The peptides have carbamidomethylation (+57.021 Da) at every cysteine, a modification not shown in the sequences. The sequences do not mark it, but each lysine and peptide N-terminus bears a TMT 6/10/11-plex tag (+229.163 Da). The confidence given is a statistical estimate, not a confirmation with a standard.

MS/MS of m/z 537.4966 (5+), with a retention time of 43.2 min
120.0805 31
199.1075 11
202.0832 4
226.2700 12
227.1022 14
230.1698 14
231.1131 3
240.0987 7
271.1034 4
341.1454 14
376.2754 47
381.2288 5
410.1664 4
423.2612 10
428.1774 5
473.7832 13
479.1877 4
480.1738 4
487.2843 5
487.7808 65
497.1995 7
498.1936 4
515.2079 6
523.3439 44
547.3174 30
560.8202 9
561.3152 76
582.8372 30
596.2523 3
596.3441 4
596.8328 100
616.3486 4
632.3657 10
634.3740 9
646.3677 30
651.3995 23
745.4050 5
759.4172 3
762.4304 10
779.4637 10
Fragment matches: 376.2754 (y1), 523.3439 (y2), 651.3995 (y3), 779.4637 (y4), 423.2612 (b3++), 487.7808 (b4++), 561.3152 (b5++), 596.8328 (b6++), 646.3677 (b7++), 759.4172 (b9++), 634.3740 (y3-NH3), 762.4304 (y4-NH3), 199.1075 (internal-PE-CO), 202.0832 (internal-NS), 227.1022 (internal-PE), 341.1454 (internal-PEN), 428.1774 (internal-PENS), 515.2079 (internal-PENSS), 616.3486 (internal-KEE), 120.0805 (immonium F), 230.1698 (whole tag)
Candidate: EKEEFAVPENSSVQQFK 99%
Chemical formula: C112[13C]12H194N25[15N]3O37; Calculated mass: 2682.4473 Da; Precursor mass error: -0.3 ppm; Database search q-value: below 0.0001; Neutral mass: 2682.447 Da; Residues the ladder does not order: E1-E3, P8-E9, N10-V13

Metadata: The origin of the sample is Homo sapiens. Protease: trypsin. Note that the data were acquired on Orbitrap Fusion with HCD fragmentation.